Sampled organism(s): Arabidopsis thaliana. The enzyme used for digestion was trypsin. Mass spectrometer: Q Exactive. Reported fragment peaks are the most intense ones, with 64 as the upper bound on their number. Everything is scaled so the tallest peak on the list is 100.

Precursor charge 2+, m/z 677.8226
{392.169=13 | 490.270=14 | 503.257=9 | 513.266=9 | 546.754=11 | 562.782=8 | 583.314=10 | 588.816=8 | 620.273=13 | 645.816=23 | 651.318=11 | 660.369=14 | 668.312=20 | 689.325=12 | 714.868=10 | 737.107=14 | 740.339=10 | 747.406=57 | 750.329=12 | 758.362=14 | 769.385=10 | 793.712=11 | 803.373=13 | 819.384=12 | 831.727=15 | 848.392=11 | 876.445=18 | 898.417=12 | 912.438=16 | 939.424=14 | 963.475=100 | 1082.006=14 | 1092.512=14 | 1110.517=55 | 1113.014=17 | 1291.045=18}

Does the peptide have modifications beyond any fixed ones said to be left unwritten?
Yes, the peptide is modified: oxidation on M3.

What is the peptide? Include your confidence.
MLM[Oxidation]SESGIDLSR [firm]

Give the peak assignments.
490.270,y4
660.369,y6
747.406,y7
876.445,y8
963.475,y9
1110.517,y10
392.169,b3
1092.512,y10-H2O
546.754,y10-H2O++

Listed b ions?
b3.

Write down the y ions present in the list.
y4, y6, y7, y8, y9 and y10.